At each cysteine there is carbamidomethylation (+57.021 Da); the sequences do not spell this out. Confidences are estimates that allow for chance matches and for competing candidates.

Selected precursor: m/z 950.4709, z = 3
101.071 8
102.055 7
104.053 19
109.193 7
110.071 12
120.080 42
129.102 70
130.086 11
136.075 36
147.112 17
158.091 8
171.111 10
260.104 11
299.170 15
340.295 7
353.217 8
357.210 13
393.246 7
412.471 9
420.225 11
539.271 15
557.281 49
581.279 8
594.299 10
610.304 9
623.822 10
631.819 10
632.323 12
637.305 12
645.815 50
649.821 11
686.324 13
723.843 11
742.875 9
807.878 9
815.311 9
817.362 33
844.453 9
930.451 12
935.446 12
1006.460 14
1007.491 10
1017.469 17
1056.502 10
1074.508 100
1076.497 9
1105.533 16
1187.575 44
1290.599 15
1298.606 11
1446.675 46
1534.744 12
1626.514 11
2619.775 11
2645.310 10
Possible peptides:
  KVEKDENYVNAIMQLGSIMEHCIK [almost certain]
PTMs: only the fixed ones; Calculated monoisotopic mass: 2848.3922 Da; Error: -0.5 ppm; From protein: Dynein axonemal intermediate chain 2 (DNAI2, Q9GZS0); Residues: 99-122; Observed mass: 2848.391 Da; Order not shown by the fragments: K1-E3, K4-V9, C22-I23
Fragment matches: {"imm Q": 101.071, "imm E": 102.055, "imm M": 104.053, "imm H": 110.071, "y1-H2O": 129.102, "y1-NH3": 130.086, "imm Y": 136.075, "y1": 147.112, "internal-LG": 171.111, "internal-MQ": 260.104, "internal-NAI": 299.170, "b3": 357.210, "y3": 420.225, "y4-H2O": 539.271, "y4": 557.281, "y10++": 594.299, "b10++": 610.304, "b11-NH3++": 637.305, "b11++": 645.815, "y5": 686.324, "y12++": 723.843, "y6": 817.362, "y7": 930.451, "y8": 1017.469, "y9-H2O": 1056.502, "y9": 1074.508, "b9": 1105.533, "y10": 1187.575, "y11-NH3": 1298.606, "y12": 1446.675, "b13": 1534.744}

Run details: Origin (species): Homo sapiens. Recorded for this sample: material: ejaculated spermatozoa. Proteins were digested with trypsin. The data were collected using HCD fragmentation.